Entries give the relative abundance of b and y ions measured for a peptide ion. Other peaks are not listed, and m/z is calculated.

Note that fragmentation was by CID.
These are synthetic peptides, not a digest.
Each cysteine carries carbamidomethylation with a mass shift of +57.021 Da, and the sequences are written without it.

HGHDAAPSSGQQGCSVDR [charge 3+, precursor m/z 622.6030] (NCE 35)
224.090 2 b4²⁺
238.627 3 y4²⁺
259.609 9 b5²⁺
290.146 2 y2
295.128 4 b6²⁺
343.654 7 b7²⁺
389.214 14 y3
447.173 8 b4
459.197 3 b10²⁺
475.211 8 y8²⁺
476.246 15 y4
518.211 11 b5
523.226 37 b11²⁺
547.238 13 y10²⁺
587.255 94 b12²⁺
589.248 52 b6
615.766 15 b13²⁺
639.281 100 y12²⁺
693.298 30 y6
695.781 13 b14²⁺
767.831 4 y15²⁺
773.333 13 b8
821.357 33 y7
860.365 12 b9
949.416 6 y8
1006.437 4 y9
1045.445 6 b11

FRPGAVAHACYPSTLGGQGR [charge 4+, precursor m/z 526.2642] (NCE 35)
175.119 1 y1
180.603 1 y3²⁺
201.118 1 b3²⁺
209.114 1 y4²⁺
232.140 2 y2
237.625 3 y5²⁺
265.148 1 b5²⁺
279.489 1 b8³⁺
294.167 14 y6²⁺
304.177 1 b2
314.682 1 b6²⁺
350.200 1 b7²⁺
360.199 3 y3
388.206 1 y8²⁺
417.220 28 y4
436.733 1 y9²⁺
443.217 4 b12³⁺
454.248 1 b9²⁺
458.251 1 b4
468.554 1 y13³⁺
472.228 6 b13³⁺
474.242 100 y5
492.233 2 y14³⁺
529.288 1 b5
534.264 3 b10²⁺
543.605 21 b15³⁺
548.935 1 y16³⁺
562.612 63 b16³⁺
567.942 1 y17³⁺
581.619 6 b17³⁺
587.326 9 y6
598.280 6 y11²⁺
600.293 1 y18³⁺
615.795 12 b11²⁺
624.305 3 b18³⁺
643.313 3 b19³⁺
652.327 1 y19³⁺
664.322 2 b12²⁺
688.374 2 y7
699.394 3 b7
702.328 1 y13²⁺
707.838 12 b13²⁺
737.846 1 y14²⁺
758.362 76 b14²⁺
775.406 1 y8
787.381 1 y15²⁺
814.904 6 b15²⁺
836.453 1 b8
843.414 2 b16²⁺
872.458 1 y9
1266.590 1 y12

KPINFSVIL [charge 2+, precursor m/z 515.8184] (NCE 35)
226.155 1 b2
227.145 1 b4²⁺
245.186 28 y2
339.239 3 b3
344.195 1 b6²⁺
344.254 1 y3
393.729 12 b7²⁺
431.286 2 y4
450.271 77 b8²⁺
453.282 2 b4
578.355 1 y5
600.350 5 b5
687.382 3 b6
692.398 2 y6
786.451 100 b7
805.482 1 y7
899.535 76 b8
902.535 1 y8

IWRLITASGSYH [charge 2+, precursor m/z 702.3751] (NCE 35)
300.171 2 b2
311.135 1 y6²⁺
319.140 10 y2
406.172 3 y3
418.201 1 y8²⁺
456.272 8 b3
463.194 9 y4
471.282 1 b8²⁺
474.743 1 y9²⁺
499.793 1 b9²⁺
550.226 19 y5
552.793 6 y10²⁺
569.356 6 b4
621.263 11 y6
645.833 8 y11²⁺
682.440 27 b5
722.310 20 y7
783.488 9 b6
835.394 5 y8
854.525 23 b7
941.557 16 b8
948.479 10 y9
998.578 10 b9
1085.610 29 b10
1104.580 4 y10
1248.674 100 b11
1290.659 1 y11

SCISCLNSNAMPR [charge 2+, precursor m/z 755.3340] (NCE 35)
248.070 17 b2
272.172 100 y2
338.166 2 y6²⁺
361.154 34 b3
395.187 3 y7²⁺
403.212 60 y3
448.186 10 b4
474.249 22 y4
575.261 4 y10²⁺
588.292 25 y5
608.217 10 b5
631.803 12 y11²⁺
675.324 32 y6
711.818 13 y12²⁺
721.301 26 b6
789.367 47 y7
835.344 11 b7
902.451 21 y8
922.376 8 b8
1036.419 6 b9
1062.482 16 y9
1107.456 18 b10
1149.514 37 y10
1238.496 23 b11
1262.598 5 y11
1335.549 2 b12

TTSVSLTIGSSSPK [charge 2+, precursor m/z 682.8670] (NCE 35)
203.103 5 b2
244.166 15 y2
290.135 2 b3
331.198 50 y3
338.187 1 y7²⁺
389.203 7 b4
418.230 12 y4
445.253 1 y9²⁺
476.235 6 b5
505.262 49 y5
538.303 1 y11²⁺
562.283 100 y6
581.819 13 y12²⁺
589.319 11 b6
632.343 4 y13²⁺
675.367 46 y7
690.367 1 b7
776.415 89 y8
803.451 9 b8
860.472 14 b9
889.499 35 y9
947.504 4 b10
976.531 97 y10
1034.536 19 b11
1075.599 13 y11
1121.568 7 b12
1162.631 42 y12
1218.621 1 b13
1263.679 1 y13